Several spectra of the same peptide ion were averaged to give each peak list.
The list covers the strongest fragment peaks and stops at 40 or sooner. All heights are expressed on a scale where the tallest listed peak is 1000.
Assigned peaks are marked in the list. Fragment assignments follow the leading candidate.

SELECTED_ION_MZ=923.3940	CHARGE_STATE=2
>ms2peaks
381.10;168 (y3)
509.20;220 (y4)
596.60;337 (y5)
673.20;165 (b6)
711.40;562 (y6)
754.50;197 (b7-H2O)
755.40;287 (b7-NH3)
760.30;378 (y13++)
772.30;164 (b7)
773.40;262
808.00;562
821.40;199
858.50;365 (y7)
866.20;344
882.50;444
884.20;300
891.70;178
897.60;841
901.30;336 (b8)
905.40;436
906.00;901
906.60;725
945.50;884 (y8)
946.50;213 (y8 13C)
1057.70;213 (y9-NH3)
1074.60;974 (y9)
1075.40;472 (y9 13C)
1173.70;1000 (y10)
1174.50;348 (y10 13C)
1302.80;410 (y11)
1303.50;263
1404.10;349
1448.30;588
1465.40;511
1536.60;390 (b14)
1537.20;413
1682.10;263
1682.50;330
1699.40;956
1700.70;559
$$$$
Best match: NVNDTEVESM[Oxidation]DSQAYK - firm, 99%
Modifications: oxidation on M10
Molecular formula: C74H116N20O33S
Explained intensity: 46%
Backbone bonds with an ion: 11 of 15
Protein: Mediator of RNA polymerase II transcription subunit 17 (med17, P87306)
Residues: 90-105

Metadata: The material is from Schizosaccharomyces pombe. Fragmentation technique: CID. Fragment tolerance: 0.5 m/z.